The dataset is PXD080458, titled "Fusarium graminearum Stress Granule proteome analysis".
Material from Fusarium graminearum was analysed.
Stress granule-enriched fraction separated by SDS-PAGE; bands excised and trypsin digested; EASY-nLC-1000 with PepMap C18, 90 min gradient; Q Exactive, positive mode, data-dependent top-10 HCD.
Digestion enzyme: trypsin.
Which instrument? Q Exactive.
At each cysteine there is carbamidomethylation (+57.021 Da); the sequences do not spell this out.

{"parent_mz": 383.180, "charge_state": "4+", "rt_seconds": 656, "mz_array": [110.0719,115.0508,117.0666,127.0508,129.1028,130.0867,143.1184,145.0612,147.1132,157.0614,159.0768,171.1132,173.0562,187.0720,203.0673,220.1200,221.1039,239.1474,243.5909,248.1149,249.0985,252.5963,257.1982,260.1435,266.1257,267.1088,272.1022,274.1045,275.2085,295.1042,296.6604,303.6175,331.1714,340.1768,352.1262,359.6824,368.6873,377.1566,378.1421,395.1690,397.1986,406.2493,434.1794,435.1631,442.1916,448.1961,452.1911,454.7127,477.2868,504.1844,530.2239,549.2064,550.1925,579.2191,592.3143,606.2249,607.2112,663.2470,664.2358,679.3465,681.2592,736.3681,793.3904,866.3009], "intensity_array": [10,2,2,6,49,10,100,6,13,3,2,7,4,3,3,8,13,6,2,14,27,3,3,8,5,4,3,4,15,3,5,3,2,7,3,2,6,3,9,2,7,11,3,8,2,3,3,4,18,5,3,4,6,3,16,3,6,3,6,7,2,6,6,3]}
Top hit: GIQHEGN(deam)GGSDAMKK
Certainty: 98%
PTMs: deamidation on N7
Molecular formula: C61H100N20O24S
Measured neutral mass: 1528.691 Da
Order taken from the database: G1-I2, Q3-G6
Annotated peaks:
110.07  H immonium
115.05  int GG
117.07  int GS-28
127.05  int GS-18
129.10  y1-18
130.09  y1-17
143.12  a2
145.06  int GS
147.11  y1
159.08  int EG-28
171.11  b2
173.06  int GN(deam)
187.07  int EG
203.07  int SD
239.15  y4^2+
249.10  int HE-18
257.20  y2-18
260.14  int MK
266.13  int QH
267.11  int HE
274.10  int SDA
275.21  y2
296.66  y5^2+
331.17  y6-18^2+
340.18  y6^2+
359.68  y7-18^2+
368.69  y7^2+
377.16  int QHE-18
395.17  int QHE
397.20  y8^2+
406.25  y3
452.19  int QHEG
454.71  y9^2+
477.29  y4
592.31  y5
679.35  y6
736.37  y7
793.39  y8